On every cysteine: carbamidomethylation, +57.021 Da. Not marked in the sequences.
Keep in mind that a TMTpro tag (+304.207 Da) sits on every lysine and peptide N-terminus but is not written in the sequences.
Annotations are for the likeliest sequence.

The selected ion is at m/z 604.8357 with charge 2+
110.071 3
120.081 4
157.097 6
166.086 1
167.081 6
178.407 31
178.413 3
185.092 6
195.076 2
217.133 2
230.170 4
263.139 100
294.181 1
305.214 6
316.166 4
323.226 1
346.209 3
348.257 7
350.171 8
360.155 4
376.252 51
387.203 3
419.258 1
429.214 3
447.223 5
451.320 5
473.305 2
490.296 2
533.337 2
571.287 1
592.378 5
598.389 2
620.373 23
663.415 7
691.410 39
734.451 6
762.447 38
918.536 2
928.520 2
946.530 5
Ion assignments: 166.09 y1, 263.14 y2, 350.17 y3, 447.22 y4, 376.25 b1, 473.31 b2, 620.37 b3, 691.41 b4, 762.45 b5, 946.53 b7, 429.21 y4-18, 571.29 y6-18, 928.52 b7-18, 348.26 a1, 592.38 a3, 663.42 a4, 734.45 a5, 918.54 a7, 157.10 int. PS-28, 167.08 int. PS-18, 185.09 int. PS, 316.17 int. PFA, 387.20 int. PFAA, 120.08 F immonium, 305.21 tag ion
Shortlist:
* APFAAPSPF [very high, 99%]
Formula: C53[13C]7H86N10[15N]2O14
Bonds covered: 8 of 8
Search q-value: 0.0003
Organism: Homo sapiens
Specificity: one end was not made by the enzyme
Order not shown by the fragments: none

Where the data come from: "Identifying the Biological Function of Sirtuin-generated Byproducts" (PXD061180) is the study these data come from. The sample was taken from Homo sapiens. Sample details: strain: HCT116; material: cell lysate; extract: soluble fraction after 48-58 °C heat gradient; multiplexed treatments: water control, O-acetyl-ADP-ribose, ADP-ribose, nicotinamide, NAD, AMP (1 mM each). Digested with trypsin. Which instrument and fragmentation? Orbitrap Fusion Lumos and HCD.